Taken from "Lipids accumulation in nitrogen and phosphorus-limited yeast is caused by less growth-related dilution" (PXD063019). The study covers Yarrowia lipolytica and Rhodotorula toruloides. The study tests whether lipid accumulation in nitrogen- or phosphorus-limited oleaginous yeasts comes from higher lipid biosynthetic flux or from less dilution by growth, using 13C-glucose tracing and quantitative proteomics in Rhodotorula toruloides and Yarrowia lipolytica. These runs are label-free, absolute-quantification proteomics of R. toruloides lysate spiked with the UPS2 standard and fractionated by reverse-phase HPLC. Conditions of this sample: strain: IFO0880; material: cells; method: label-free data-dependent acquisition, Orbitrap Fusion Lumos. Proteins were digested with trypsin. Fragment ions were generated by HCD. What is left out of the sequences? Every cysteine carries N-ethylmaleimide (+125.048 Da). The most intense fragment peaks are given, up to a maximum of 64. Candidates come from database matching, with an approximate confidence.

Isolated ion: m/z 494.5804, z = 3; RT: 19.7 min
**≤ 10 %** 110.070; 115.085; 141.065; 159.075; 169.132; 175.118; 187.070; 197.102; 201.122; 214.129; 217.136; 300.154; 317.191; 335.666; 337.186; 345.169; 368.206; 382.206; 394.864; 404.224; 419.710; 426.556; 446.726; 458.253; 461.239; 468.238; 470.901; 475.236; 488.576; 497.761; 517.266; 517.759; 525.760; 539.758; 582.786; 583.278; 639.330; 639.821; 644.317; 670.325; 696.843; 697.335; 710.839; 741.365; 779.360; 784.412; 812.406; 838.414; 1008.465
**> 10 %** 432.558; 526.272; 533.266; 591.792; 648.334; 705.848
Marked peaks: y1 at 175.118; y3 at 317.191; y4 at 404.224; y5 at 533.266; y6 at 670.325; y6^2+ at 335.666; y8 at 838.414; y8^2+ at 419.710; y9^2+ at 497.761; y10^2+ at 526.272; y11^2+ at 591.792; y11^3+ at 394.864; y12^2+ at 648.334; y12^3+ at 432.558; y13^2+ at 705.848; y13^3+ at 470.901; b2 at 187.070; b3 at 300.154; b6 at 644.317; b7 at 741.365; b8 at 812.406; b9^2+ at 475.236; b10^2+ at 539.758; b11^2+ at 583.278; y10-H2O^2+ at 517.266; y10-NH3^2+ at 517.759; y11-H2O^2+ at 582.786; y12-H2O^2+ at 639.330; y12-NH3^2+ at 639.821; y13-H2O^2+ at 696.843; y13-NH3^2+ at 697.335; a2 at 159.075; a8 at 784.412; precursor-H2O^3+ at 488.576; int GR at 214.129; int MGR at 345.169; int LMGR at 458.253; imm(H) at 110.070
Possible sequences:
* ADLMGRPAHESAAR: 0.99
Molecular formula: C60H100N22O20S
Theoretical neutral mass: 1480.7205 Da
Mass error: -0.8 ppm
Matched intensity: 92%